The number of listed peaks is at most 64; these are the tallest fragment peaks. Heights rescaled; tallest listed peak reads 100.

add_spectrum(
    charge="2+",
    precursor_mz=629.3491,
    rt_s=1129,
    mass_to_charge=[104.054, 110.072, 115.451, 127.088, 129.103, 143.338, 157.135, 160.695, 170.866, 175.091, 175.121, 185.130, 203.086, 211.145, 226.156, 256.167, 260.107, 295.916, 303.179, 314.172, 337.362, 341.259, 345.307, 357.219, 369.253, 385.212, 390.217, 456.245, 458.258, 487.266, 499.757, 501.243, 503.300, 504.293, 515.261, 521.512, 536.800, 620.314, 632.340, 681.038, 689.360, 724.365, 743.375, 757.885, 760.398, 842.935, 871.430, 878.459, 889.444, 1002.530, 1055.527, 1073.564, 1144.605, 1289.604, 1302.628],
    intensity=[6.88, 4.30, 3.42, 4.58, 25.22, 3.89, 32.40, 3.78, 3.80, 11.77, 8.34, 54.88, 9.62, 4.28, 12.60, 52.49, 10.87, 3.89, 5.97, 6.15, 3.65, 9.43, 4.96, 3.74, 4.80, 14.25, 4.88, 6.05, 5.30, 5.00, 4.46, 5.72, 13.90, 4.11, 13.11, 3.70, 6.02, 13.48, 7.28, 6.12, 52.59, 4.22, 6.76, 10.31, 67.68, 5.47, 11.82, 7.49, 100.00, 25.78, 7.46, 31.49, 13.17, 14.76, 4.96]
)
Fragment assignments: 175.121 [y1 +R], 390.217 [y3 +QS], 503.300 [y4 +I], 632.340 [y5 +E], 689.360 [y6 +G], 760.398 [y7 +A], 889.444 [y8 +E], 1002.530 [y9 +I], 1073.564 [y10 +A], 1144.605 [y11 +A], 185.130 [b2 +IA], 256.167 [b3 +A], 369.253 [b4 +I], 743.375 [y7-NH3], 871.430 [y8-H2O], 157.135 [a2], 341.259 [a4], 314.172 [internal AIE], 385.212 [internal AAIE]
Peptide: IAAIEAGEIQSR
ID confidence: high
Not ruled out: none
Theoretical neutral mass: 1256.6725 Da; Error: +8.9 ppm; Share of listed intensity explained: 67%; Order taken from the database: Q10-S11

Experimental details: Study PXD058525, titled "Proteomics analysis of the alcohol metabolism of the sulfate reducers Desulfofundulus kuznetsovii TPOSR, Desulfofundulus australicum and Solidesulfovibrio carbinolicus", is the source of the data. The sample: material: cells; genotype: wild type; treatment: electron donor: ethanol; dose: 20 mM; medium: sulfate basal medium with cobalt and vitamin B12; time: mid-exponential phase. The enzyme used for digestion was trypsin. The mass spectrometer used was Orbitrap Exploris 480, with HCD as the fragmentation method.